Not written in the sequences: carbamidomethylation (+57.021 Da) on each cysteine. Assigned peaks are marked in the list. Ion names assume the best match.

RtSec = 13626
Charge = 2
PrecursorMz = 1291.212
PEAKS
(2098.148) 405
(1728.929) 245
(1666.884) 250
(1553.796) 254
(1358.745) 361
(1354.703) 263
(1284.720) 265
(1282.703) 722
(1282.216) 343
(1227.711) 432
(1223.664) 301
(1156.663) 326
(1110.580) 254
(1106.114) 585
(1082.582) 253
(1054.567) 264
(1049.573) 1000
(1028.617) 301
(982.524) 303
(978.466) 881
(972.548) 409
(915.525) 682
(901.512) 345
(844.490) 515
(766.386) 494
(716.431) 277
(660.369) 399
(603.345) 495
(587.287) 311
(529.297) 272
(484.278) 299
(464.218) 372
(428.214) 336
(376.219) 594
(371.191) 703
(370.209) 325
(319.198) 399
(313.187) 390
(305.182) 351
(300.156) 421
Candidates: no reliable match
Measured neutral mass: 2580.409 Da

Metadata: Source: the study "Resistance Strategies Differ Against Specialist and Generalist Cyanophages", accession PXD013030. Experimental condition: organism: Synechococcus; treatment: cyanophage infection. Digestion enzyme: trypsin. Fragmentation was carried out by HCD, with Q Exactive as the instrument.